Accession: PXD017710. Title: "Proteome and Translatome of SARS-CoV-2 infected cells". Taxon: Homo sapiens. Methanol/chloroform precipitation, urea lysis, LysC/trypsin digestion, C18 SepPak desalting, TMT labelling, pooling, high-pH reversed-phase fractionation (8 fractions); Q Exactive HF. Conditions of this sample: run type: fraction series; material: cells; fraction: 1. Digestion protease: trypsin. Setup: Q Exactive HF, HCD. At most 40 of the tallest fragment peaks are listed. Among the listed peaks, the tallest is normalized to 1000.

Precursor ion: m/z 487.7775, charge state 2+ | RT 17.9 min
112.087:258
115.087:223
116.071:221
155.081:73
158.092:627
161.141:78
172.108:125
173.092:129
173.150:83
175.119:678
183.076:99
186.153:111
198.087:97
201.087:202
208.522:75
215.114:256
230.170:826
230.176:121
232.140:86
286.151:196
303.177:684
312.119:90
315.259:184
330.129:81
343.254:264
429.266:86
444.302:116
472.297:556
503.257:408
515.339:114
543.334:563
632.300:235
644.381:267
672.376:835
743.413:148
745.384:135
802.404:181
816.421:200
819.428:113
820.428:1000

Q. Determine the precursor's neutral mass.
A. Take the m/z, subtract 1.00728, multiply what remains by 2, and you get 973.540 Da.

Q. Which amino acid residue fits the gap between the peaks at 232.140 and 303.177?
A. The residue mass of alanine (A) is 71.037, which matches the gap of 71.037.

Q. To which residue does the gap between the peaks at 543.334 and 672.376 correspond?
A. The spacing of 129.042 matches glutamate (E), whose residue mass is 129.043.

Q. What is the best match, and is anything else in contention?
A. [TMT6plex]-LEAEAGR
Est. probability: 99%

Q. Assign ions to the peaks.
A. 112.09: immonium R-17 | 158.09: y(1)-17 | 173.09: int. EA-28 | 175.12: y(1) | 183.08: int. EA-18 | 201.09: int. EA | 215.11: y(2)-17 | 230.17: tag ion | 232.14: y(2) | 286.15: y(3)-17 | 303.18: y(3) | 312.12: int. EAE-18 | 315.26: a(1) | 330.13: int. EAE | 343.25: b(1) | 444.30: a(2) | 472.30: b(2) | 503.26: y(5) | 515.34: a(3) | 543.33: b(3) | 632.30: y(6) | 644.38: a(4) | 672.38: b(4) | 743.41: b(5)

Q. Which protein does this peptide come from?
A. Plectin (PLEC, Q15149), residues 1926 to 1932 (other genes whose proteins hold it: 1).

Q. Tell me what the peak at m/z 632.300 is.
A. m/z 632.300 represents y(6), namely the last 6 residues (EAEAGR), charge 1+.

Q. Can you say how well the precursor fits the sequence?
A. Taking 487.7771 as the calculated m/z, the error equals +0.9 ppm.